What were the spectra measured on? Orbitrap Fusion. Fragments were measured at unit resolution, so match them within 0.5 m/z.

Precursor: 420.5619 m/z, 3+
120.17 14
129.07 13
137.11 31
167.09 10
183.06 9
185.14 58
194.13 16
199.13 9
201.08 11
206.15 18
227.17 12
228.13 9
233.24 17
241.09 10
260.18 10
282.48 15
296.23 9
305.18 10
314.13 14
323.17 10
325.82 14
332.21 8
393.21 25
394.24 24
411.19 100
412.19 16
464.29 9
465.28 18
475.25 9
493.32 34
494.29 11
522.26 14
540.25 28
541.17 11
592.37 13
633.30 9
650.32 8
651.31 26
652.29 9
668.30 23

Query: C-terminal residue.
R (arginine).

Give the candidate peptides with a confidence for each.
- GK(+8.01)EAVVQEPER(+10.01) 99%

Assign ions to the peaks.
167.09 y1-H2O, 185.14 y1, 194.13 b2, 206.15 y3^2, 305.18 b3-H2O, 314.13 y2, 323.17 b3, 393.21 y3-H2O, 411.19 y3, 412.19 y3+i, 475.25 b5-H2O, 493.32 b5, 494.29 b5+i, 522.26 y4-H2O, 540.25 y4, 541.17 y4+i, 592.37 b6, 651.31 y5-NH3, 652.29 y5-NH3+i, 668.30 y5